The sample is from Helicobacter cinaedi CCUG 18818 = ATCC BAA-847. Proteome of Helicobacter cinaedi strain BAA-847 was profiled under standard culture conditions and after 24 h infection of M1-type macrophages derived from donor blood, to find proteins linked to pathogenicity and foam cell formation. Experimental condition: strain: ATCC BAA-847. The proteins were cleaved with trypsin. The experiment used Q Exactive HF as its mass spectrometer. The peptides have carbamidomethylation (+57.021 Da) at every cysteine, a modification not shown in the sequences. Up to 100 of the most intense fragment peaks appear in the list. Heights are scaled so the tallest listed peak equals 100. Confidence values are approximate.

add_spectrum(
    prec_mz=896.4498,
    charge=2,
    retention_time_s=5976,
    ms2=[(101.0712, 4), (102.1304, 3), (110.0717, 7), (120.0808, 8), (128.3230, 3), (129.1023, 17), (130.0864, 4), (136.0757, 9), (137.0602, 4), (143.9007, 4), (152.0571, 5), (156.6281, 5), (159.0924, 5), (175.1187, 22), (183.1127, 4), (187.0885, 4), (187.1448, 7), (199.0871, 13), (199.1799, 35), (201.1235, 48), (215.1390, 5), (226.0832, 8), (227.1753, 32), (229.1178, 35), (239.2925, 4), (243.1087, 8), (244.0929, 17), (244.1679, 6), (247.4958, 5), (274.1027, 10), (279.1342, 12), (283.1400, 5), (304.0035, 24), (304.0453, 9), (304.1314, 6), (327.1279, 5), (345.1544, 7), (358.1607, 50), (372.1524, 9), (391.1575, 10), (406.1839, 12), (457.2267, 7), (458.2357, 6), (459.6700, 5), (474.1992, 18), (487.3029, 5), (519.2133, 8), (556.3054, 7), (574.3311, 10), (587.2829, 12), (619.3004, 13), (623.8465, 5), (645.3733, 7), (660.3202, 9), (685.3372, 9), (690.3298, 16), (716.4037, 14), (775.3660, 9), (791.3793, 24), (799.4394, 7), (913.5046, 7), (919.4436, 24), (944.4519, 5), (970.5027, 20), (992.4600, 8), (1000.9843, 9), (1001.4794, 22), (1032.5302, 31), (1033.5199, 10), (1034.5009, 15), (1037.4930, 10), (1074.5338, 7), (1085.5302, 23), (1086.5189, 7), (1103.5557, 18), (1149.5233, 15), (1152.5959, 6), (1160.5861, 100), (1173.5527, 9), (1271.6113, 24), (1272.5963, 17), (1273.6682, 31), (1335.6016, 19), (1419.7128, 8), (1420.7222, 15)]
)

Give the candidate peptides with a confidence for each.
GANEFIGALQTANVACR
Estimated confidence: good

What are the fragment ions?
175.1187: y1
406.1839: y3
619.3004: y5
690.3298: y6
791.3793: y7
919.4436: y8
1032.5302: y9
1103.5557: y10
1160.5861: y11
1273.6682: y12
1420.7222: y13
243.1087: b3
372.1524: b4
519.2133: b5
1086.5189: y10-NH3
226.0832: b3-NH3
1085.5302: b11-NH3
101.0712: a2
120.0808: immonium F

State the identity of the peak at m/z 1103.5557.
The peak at m/z 1103.5557 belongs to y10, i.e. the last 10 residues (ALQTANVACR), charge 1+.